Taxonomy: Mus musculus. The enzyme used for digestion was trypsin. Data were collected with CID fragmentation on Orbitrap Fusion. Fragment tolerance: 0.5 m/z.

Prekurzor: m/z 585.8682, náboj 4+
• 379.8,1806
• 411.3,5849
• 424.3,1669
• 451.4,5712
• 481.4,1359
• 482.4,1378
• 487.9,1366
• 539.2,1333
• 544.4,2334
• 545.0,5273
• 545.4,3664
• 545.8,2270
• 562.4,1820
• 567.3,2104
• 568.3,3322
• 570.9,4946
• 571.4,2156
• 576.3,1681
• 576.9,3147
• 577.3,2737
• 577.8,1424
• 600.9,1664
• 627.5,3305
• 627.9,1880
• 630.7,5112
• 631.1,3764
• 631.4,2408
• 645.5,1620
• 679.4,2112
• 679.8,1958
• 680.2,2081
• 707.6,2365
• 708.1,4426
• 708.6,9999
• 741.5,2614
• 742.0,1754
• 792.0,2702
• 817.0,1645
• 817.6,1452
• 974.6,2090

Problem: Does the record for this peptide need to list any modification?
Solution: Yes, list an iTRAQ 8-plex tag on the N-terminus, an iTRAQ 8-plex tag on K9 and an iTRAQ 8-plex tag on K12.

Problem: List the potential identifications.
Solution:
  [iTRAQ8plex]-LINLTDILK[iTRAQ8plex]QEK[iTRAQ8plex] (secure, 99%)

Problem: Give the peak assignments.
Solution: 451.4 (y1); 487.9 (b6(2+)); 544.4 (b7(2+)); 562.4 (y2-H2O); 570.9 (y4(2+)); 600.9 (b8(2+)); 627.5 (y5(2+) or b3-H2O); 645.5 (b3); 708.6 (y3); 741.5 (y7(2+) or b4-NH3); 792.0 (y8(2+)); 817.0 (b9(2+)); 974.6 (b6)

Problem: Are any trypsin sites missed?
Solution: The sequence shows 1: after K9.

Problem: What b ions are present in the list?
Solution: b3, b6, b7, b8 and b9.

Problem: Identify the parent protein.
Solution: Phosphatidylinositol 4,5-bisphosphate 3-kinase catalytic subunit alpha isoform (Pik3ca, P42337), residues 712 to 723.